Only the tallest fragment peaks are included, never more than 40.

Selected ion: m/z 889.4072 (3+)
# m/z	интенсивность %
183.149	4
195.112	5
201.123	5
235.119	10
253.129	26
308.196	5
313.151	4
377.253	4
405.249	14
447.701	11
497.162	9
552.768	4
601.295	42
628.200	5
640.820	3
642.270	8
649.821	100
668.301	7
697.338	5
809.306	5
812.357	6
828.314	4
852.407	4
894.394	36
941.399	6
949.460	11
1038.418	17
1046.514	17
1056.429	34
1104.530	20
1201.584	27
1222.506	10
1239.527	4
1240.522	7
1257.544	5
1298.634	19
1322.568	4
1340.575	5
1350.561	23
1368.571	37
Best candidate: EVSLMHDEDPSQPPPLPEGTQEPH
Posterior probability: 90%
Modified residues: none; Elemental formula: C114H172N30O42S; Mass error: +1.2 ppm; Intensity explained: 88%; Backbone bonds with an ion: 11 of 23; Protein: PHD and RING finger domain-containing protein 1 (PHRF1, Q9P1Y6); Residues: 1322-1345; Measured neutral mass: 2665.200 Da; Order not fixed by the main ion series: E1-H6, P10-S11, P15-L16, P17-E18, G19-E22, P23-H24
Annotated peaks:
* 253.129 = y2
* 668.301 = y6
* 894.394 = y8
* 447.701 = y8 2+
* 1104.530 = y10
* 552.768 = y10 2+
* 1201.584 = y11
* 601.295 = y11 2+
* 1298.634 = y12
* 649.821 = y12 2+
* 697.338 = b6
* 812.357 = b7
* 941.399 = b8
* 1056.429 = b9
* 1240.522 = b11
* 1368.571 = b12
* 235.119 = y2-H2O
* 640.820 = y12-H2O 2+
* 1038.418 = b9-H2O
* 1222.506 = b11-H2O
* 1350.561 = b12-H2O
* 201.123 = a2
* 1340.575 = a12
* 195.112 = internal-PP
* 308.196 = internal-PPL
* 313.151 = internal-PSQ
* 405.249 = internal-PPPL
* 497.162 = internal-HDED
* 642.270 = internal-PEGTQE

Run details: Taxonomy: Homo sapiens. Sample details: strain: LoVo. MS2 fragmentation method: HCD.